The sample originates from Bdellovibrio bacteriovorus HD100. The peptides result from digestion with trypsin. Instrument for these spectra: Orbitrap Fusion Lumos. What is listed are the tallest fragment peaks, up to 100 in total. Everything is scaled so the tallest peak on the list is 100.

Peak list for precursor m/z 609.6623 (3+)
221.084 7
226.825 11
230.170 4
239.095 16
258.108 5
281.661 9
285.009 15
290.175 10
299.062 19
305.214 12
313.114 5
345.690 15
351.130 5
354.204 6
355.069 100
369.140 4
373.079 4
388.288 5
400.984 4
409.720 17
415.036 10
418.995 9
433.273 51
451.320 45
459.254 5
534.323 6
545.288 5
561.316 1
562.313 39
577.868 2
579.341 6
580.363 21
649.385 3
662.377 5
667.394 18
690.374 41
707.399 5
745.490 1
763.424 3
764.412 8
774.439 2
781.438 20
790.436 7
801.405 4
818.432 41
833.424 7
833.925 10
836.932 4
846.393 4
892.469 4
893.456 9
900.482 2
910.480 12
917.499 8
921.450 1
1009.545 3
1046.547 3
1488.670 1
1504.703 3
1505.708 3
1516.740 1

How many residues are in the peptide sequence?
Number of residues: 10.

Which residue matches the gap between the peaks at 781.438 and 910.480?
The two peaks differ by 129.042; this matches glutamate (E), residue mass 129.043.

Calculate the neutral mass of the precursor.
The value is 1825.965 Da, the product of (m/z − 1.00728) and 3.

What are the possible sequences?
(tmtpro)-QEQQVENSEK(tmtpro)
ID confidence: 99%

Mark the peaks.
| m/z | ion |
|---|---|
| 451.320 | y1 |
| 580.363 | y2 |
| 667.394 | y3 |
| 781.438 | y4 |
| 910.480 | y5 |
| 1009.545 | y6 |
| 433.273 | b1 |
| 562.313 | b2 |
| 690.374 | b3 |
| 818.432 | b4 |
| 917.499 | b5 |
| 1046.547 | b6 |
| 649.385 | y3-H2O |
| 763.424 | y4-H2O |
| 764.412 | y4-NH3 |
| 892.469 | y5-H2O |
| 893.456 | y5-NH3 |
| 545.288 | b2-NH3 |
| 801.405 | b4-NH3 |
| 900.482 | b5-NH3 |
| 534.323 | a2 |
| 662.377 | a3 |
| 790.436 | a4 |
| 258.108 | internal-EQ |
| 305.214 | whole tag |

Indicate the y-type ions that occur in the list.
y1, y2, y3, y4, y5 and y6.

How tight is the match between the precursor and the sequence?
The calculated m/z equals 609.6628; accordingly, the error equals -0.9 ppm.

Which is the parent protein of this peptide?
Uncharacterized protein (Bd2726, Q6MJP4), residues 562 to 571.